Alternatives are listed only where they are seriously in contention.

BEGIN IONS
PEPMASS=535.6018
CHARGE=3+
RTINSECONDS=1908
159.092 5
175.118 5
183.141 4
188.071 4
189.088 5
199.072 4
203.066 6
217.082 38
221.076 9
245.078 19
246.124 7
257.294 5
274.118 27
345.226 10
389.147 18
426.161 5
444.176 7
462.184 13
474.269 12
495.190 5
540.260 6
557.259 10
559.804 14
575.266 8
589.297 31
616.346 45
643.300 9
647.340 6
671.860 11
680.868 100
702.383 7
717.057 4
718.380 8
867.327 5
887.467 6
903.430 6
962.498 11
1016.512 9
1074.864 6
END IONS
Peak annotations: 175.118 [y1], 345.226 [y3], 474.269 [y4], 589.297 [y5], 702.383 [y6], 962.498 [y8], 559.804 [y9^2+], 616.346 [y10^2+], 680.868 [y11^2+], 245.078 [b2], 903.430 [b7], 1016.512 [b8], 671.860 [y11-H2O^2+], 217.082 [a2]
ID: DEELRPYLDQ[+0.9840]AVR, 0.99
Modified residues: deamidation on Q10; Elemental formula: C69H109N19O25; Bond coverage: 9 of 12; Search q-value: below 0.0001; Protein match: Trigger factor (tig, A0A0D8FY46); Order not fixed by the main ion series: D1-E2, P6-Y7, A11-V12

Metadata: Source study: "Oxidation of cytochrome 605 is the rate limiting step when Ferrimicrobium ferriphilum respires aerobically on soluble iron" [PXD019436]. Sample origin: Ferrimicrobium acidiphilum DSM 19497. Recorded for this sample: strain: DSM 19497; material: cells. The proteins underwent trypsin digestion. Spectra from Orbitrap Fusion, fragmentation method HCD.